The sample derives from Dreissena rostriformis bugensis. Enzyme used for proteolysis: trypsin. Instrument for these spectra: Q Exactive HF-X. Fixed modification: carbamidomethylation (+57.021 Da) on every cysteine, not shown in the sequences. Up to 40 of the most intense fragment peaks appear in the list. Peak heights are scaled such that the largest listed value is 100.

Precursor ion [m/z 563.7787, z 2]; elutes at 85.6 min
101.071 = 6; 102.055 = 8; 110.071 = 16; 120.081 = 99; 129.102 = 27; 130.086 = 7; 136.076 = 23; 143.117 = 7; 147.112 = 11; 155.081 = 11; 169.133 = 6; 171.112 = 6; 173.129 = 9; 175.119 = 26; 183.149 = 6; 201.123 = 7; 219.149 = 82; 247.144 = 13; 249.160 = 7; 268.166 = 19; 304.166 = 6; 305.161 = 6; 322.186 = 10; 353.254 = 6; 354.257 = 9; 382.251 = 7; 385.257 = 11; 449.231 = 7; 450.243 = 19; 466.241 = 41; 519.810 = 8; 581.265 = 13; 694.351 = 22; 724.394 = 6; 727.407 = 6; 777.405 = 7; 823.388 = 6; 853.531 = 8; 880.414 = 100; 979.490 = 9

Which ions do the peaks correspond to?
* 880.414 = y8
* 120.081 = immonium F
* 219.149 = a2
* 466.241 = y4
* 175.119 = y1
* 694.351 = y6
* 581.265 = y5
* 247.144 = b2
* 322.186 = y2
* 979.490 = y9
* 102.055 = immonium E
* 823.388 = y7
* 305.161 = y2-17
* 304.166 = b3

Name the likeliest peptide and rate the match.
FVGELDSGFR [0.99]

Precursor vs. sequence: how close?
Calc. m/z 563.7800, error -2.3 ppm.

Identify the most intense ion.
Ion y8 is the peak at m/z 880.414: the last 8 residues (GELDSGFR), charge 1+.